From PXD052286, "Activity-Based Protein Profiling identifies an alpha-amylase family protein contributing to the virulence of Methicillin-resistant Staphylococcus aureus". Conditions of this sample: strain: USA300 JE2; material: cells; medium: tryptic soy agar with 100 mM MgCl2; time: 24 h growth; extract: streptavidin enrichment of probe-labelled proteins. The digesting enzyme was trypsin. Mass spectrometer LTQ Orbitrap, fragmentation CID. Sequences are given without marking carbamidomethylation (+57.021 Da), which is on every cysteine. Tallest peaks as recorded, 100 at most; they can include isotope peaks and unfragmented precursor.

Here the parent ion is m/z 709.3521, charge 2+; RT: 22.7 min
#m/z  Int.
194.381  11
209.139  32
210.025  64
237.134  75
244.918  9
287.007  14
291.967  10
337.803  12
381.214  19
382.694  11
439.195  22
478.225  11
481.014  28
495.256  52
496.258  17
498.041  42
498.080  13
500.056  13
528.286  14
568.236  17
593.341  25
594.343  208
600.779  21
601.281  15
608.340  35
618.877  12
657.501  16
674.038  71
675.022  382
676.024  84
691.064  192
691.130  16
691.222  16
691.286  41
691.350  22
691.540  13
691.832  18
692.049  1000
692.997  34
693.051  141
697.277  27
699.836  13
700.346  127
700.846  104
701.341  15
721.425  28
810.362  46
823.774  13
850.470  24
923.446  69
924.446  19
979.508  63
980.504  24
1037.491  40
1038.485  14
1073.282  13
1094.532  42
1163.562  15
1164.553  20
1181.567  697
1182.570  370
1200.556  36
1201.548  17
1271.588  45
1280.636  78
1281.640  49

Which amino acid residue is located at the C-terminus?
Lysine (K).

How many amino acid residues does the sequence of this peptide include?
Its length is 12 residues.

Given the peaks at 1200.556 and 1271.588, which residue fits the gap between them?
Taking the difference yields 71.032, in agreement with alanine (A), residue mass 71.037.

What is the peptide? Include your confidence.
1) HVSDEELINYAK (99%)

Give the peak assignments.
y3 (381.214), y4 (495.256), y5 (608.340), y6 (721.425), y7 (850.470), y8 (979.508), y9 (1094.532), y10 (1181.567), y11 (1280.636), b2 (237.134), b4 (439.195), b5 (568.236), b6 (697.277), b7 (810.362), b8 (923.446), b9 (1037.491), b10 (1200.556), b10^2+ (600.779), b11 (1271.588), y4-NH3 (478.225), y10-H2O (1163.562), a2 (209.139), prec-H2O^2+ (700.346), y4 iso1 (496.258), b10^2+ iso1 (601.281), prec-H2O^2+ iso1 (700.846), b8 iso1 (924.446), y8 iso1 (980.504), y10 iso1 (1182.570), y11 iso1 (1281.640)

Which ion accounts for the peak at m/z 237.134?
The peak at m/z 237.134 is the ion b2, which here means the first 2 residues (HV), charge 1+.